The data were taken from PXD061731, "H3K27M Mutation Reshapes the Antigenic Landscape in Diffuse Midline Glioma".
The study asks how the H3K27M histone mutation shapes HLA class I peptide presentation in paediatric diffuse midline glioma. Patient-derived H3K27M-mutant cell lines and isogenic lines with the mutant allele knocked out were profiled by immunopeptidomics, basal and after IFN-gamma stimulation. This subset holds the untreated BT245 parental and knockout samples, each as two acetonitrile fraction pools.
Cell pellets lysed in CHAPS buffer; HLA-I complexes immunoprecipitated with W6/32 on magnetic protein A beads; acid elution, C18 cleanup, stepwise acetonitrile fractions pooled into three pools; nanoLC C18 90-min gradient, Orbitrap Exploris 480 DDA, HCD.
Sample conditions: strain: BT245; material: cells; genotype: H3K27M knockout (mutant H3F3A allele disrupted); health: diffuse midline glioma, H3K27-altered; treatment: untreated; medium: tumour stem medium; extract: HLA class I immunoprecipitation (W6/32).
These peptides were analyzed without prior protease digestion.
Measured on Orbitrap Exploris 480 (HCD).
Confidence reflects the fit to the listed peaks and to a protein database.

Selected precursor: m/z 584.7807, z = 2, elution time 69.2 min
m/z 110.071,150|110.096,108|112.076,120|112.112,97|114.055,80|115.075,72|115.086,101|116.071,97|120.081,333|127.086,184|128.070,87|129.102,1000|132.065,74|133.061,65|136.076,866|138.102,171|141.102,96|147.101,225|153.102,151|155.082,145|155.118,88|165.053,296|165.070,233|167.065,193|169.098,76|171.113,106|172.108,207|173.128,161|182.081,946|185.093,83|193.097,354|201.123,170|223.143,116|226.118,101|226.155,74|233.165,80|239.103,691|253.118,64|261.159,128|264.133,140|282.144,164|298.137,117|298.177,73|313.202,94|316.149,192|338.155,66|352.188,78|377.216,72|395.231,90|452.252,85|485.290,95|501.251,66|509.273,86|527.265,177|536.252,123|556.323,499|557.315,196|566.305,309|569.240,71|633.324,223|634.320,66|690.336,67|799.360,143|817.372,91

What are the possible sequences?
LSDYGPPSLGY
Certainty: almost certain
Could also be: none in contention

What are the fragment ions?
182.081 y1; 239.103 y2; 352.188 y3; 633.324 y6; 201.123 b2; 316.149 b3; 817.372 b8; 298.137 b3-H2O; 799.360 b8-H2O; 173.128 a2; 264.133 internal PPS-H2O; 282.144 internal PPS; 298.177 internal PSL; 395.231 internal PPSL; 452.252 internal PPSLG; 136.076 imm Y

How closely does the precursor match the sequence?
We calculate m/z 584.7797, so the error is +1.7 ppm.

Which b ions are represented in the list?
b2, b3 and b8.

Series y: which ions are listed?
y1, y2, y3 and y6.

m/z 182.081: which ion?
That peak, m/z 182.081, is y1: the last residue (Y), charge 1+.